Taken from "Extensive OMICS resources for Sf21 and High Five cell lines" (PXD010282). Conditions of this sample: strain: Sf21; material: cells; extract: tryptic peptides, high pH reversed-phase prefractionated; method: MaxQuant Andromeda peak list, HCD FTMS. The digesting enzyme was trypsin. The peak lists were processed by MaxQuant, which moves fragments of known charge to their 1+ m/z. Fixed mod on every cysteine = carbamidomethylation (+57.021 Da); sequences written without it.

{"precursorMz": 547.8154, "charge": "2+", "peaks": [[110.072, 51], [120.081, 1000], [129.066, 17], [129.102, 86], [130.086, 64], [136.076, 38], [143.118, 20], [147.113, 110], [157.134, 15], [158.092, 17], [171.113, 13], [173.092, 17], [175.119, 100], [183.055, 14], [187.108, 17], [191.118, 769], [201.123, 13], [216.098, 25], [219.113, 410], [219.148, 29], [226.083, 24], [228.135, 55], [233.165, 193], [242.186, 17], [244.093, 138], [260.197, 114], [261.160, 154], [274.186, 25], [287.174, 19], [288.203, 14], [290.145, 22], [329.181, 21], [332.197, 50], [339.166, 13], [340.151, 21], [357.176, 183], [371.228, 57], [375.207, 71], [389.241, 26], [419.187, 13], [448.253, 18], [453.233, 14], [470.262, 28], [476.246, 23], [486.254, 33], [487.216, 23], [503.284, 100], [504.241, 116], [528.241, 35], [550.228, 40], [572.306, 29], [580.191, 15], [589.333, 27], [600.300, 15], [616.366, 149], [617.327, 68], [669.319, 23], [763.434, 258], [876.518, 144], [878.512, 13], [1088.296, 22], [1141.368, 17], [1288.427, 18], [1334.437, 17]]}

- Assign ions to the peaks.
  147.113  y1+ +K
260.197  y2+ +I
389.241  y3+ +E
503.284  y4+ +N
616.366  y5+ +L
763.434  y6+ +F
876.518  y7+ +L
219.113  b2+ +AF
332.197  b3+ +L
129.102  y1-H2O+
130.086  y1-NH3+
242.186  y2-H2O+
371.228  y3-H2O+
486.254  y4-NH3+
191.118  a2+
216.098  int. NE-CO
226.083  int. NE-H2O
228.135  int. LN
233.165  int. FL-CO
244.093  int. NE
261.160  int. FL
339.166  int. LNE-H2O
357.176  int. LNE
470.262  int. LNEI
120.081  immonium F

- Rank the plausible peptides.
  AFLFLNEIK 99%

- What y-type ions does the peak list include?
  y1, y2, y3, y4, y5, y6 and y7.

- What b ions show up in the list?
  b2 and b3.